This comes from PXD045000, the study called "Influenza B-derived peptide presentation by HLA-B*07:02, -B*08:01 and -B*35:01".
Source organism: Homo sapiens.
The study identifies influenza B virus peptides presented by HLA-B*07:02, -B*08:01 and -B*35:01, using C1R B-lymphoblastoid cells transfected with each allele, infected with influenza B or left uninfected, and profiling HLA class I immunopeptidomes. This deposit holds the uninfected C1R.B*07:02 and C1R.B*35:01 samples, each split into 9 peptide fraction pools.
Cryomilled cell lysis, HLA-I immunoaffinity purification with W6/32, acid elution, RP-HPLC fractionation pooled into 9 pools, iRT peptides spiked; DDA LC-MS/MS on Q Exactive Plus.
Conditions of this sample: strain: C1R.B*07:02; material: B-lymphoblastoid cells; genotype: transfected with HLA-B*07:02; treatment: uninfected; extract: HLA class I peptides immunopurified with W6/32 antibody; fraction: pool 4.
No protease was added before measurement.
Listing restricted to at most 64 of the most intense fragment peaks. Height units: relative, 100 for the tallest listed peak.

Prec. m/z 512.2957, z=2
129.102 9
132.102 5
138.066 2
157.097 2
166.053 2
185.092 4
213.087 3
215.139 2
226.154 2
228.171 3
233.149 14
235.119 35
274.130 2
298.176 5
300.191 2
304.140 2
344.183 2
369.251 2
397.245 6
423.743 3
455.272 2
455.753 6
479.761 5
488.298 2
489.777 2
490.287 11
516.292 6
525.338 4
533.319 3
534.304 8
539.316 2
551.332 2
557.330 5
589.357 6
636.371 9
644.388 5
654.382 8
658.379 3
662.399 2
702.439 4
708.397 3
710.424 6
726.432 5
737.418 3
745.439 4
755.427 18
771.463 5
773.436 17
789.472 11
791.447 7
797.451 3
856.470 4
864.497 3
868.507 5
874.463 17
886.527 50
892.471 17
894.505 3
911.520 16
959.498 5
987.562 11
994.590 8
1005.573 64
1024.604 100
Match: HPSIVKETL
Confidence in the match: confident, 99%
Mods: none
Elemental formula: C46H78N12O14
Precursor mass error: +0.8 ppm
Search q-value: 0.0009
Protein's organism: Homo sapiens
Precursor neutral mass: 1022.577 Da
Stretches of unproven order: none
Interpreted peaks: y1 = 132.10, y2-H2O = 215.14, y2 = 233.15, b2 = 235.12, int(PSI) = 298.18, int(SIV) = 300.19, b3-H2O = 304.14, y3-H2O = 344.18, int(PSIV) = 397.25, y4 = 490.29, b5-H2O = 516.29, int(PSIVK) = 525.34, b5 = 534.30, y5 = 589.36, b6-H2O = 644.39, int(PSIVKE) = 654.38, b6 = 662.40, y6 = 702.44, y7-H2O = 771.46, b7-H2O = 773.44, y7 = 789.47, b7 = 791.45, y8-H2O = 868.51, y8 = 886.53